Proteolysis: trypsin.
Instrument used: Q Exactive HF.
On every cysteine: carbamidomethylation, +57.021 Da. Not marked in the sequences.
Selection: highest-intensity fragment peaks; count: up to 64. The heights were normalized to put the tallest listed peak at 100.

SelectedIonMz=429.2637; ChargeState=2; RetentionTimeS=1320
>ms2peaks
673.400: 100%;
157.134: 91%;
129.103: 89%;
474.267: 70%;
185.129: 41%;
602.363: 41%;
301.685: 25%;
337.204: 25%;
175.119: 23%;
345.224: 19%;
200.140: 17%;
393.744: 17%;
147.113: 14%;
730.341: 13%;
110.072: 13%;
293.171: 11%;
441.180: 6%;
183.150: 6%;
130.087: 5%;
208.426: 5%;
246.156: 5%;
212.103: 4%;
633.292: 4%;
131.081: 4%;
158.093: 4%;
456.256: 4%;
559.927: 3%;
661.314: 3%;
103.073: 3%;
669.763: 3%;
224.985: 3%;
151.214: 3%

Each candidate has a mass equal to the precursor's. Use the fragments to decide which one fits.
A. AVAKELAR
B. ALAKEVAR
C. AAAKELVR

Pick B, ALAKEVAR.

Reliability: very high
Interpreted peaks: 673.400 y6, 157.134 a2, 474.267 y4, 185.129 b2, 602.363 y5, 301.685 y5^2, 337.204 y6^2, 175.119 y1, 345.224 y3, 200.140 int AK, 393.744 y7^2, 293.171 y5-NH3^2, 246.156 y2, 158.093 y1-NH3, 456.256 y4-H2O